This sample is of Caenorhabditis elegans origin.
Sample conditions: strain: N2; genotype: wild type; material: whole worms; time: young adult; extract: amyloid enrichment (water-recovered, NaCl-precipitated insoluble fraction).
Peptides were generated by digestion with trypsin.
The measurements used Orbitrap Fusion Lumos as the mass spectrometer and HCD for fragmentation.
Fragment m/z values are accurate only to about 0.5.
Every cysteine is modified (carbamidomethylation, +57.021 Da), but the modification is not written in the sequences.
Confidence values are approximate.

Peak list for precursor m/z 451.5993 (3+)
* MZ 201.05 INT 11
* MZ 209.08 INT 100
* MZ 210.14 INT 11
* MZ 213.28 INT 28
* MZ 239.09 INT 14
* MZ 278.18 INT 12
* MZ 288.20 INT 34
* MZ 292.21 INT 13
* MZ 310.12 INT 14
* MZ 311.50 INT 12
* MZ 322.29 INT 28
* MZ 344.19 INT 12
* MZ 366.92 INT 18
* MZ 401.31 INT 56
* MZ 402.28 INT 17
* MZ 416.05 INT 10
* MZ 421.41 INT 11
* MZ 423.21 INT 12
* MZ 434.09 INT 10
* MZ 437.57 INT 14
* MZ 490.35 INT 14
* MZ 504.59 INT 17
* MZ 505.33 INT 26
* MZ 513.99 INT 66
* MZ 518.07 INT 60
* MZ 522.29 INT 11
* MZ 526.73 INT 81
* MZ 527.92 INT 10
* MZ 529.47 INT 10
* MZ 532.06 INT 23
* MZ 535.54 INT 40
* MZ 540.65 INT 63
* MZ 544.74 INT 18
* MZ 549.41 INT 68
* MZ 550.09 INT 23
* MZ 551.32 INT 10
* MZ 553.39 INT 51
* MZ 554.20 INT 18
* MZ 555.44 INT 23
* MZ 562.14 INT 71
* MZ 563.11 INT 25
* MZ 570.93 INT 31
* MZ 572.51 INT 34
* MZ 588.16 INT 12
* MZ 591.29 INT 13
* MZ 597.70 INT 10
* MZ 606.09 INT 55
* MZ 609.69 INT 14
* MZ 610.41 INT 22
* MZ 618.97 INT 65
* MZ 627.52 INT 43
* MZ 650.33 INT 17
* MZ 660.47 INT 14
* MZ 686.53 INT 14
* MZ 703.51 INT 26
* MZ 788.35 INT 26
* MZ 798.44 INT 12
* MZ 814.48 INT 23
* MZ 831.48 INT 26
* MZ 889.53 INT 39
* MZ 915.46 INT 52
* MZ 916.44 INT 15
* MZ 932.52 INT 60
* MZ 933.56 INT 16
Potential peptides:
* VIAHTQMK[Carbamyl]ILR	90%
Modifications: carbamylation on K8; Theoretical neutral mass: 1351.7758 Da; Mass error: +0.2 ppm; Explained intensity: 26%; Protein match: Large ribosomal subunit protein uL3 (rpl-3, P50880); Protein's organism: Caenorhabditis elegans; Measured neutral mass: 1351.776 Da; Order not fixed by the main ion series: L10-R11
Peak assignments:
y2	288.20
y3	401.31
y4	572.51
y5	703.51
y6	831.48
y7	932.52
y8^2+	535.54
y9^2+	570.93
y10^2+	627.52
b2	213.28
b4	421.41
b5	522.29
b6	650.33
y6-17	814.48
y3 M+1	402.28
y7 M+1	933.56